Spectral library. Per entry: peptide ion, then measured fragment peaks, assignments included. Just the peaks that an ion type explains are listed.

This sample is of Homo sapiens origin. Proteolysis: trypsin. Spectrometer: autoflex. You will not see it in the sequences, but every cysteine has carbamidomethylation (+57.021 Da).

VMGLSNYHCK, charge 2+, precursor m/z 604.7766
203.1194 : 95 = a2
288.1335 : 141 = b3
444.2017 : 78 = y3
555.2416 : 251 = y9²⁺
596.2703 : 77 = precursor-NH3²⁺
607.2635 : 117 = y4
721.3058 : 243 = y5
808.3326 : 955 = y6
921.4222 : 101 = y7
978.4419 : 1000 = y8
1109.4832 : 389 = y9
Posterior probability: 0.99

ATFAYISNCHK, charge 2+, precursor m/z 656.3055
320.1557 : 263 = b3
391.1915 : 95 = b4
461.2197 : 102 = y7²⁺
536.2433 : 78 = b5-H2O
558.2438 : 190 = y4
645.2754 : 789 = y5
758.3611 : 737 = y6
921.4238 : 1000 = y7
992.4643 : 477 = y8
1139.5240 : 212 = y9
Posterior probability: 0.99